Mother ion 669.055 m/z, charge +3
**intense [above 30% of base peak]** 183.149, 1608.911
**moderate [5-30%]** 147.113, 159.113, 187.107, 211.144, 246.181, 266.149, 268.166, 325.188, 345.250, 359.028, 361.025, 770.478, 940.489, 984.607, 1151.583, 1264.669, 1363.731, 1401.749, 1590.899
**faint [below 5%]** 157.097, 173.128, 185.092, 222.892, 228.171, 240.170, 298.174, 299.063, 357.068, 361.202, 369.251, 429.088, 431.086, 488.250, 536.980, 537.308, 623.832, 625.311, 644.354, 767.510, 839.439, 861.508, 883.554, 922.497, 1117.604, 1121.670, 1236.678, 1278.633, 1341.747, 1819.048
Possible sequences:
1. VSPIPK(ac)GYHTITPNIVVK (good)
PTMs: acetylation on K6; Chemical formula: C94H153N23O25; Calculated monoisotopic mass: 2004.1408 Da; Share of listed intensity explained: 76%; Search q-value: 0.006; From protein: Putative glyoxalase/bleomycin resistance protein/dioxygenase (NVIE_025150, A0A060HJQ9); Location: 7-24; Species: Nitrososphaera viennensis; Order taken from the database: V1-S2, P5-K6, G7-Y8, T12-I15
Peak annotations:
* 147.11 = y_1
* 157.10 = int SP-CO
* 159.11 = a_2
* 173.13 = y_3++
* 183.15 = int PI-CO
* 185.09 = int SP
* 187.11 = b_2
* 211.14 = int PI
* 228.17 = y_2-H2O
* 240.17 = int PK(ac)-CO
* 246.18 = y_2
* 266.15 = b_3-H2O
* 268.17 = int PK(ac)
* 298.17 = int SPI
* 325.19 = int PK(ac)G
* 345.25 = y_3
* 488.25 = int PK(ac)GY
* 625.31 = int PK(ac)GYH
* 770.48 = y_7
* 861.51 = y_15++
* 883.55 = y_8
* 984.61 = y_9
* 1121.67 = y_10
* 1341.75 = y_12
* 1590.90 = y_14-H2O
* 1608.91 = y_14
* 1819.05 = y_16

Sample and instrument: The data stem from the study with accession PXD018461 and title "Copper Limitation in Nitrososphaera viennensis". Taxonomy: Nitrososphaera viennensis EN76. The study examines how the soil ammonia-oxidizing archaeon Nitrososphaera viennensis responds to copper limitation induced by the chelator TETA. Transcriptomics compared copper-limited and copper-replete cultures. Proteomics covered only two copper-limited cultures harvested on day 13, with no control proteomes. The sample: strain: EN76; material: cells; treatment: copper limitation (TETA chelator); time: 13 days; extract: TRIzol protein extract. Cleavage enzyme: trypsin. The instrument in this experiment was Q Exactive Plus. The peak lists were processed by MaxQuant, which moves fragments of known charge to their 1+ m/z.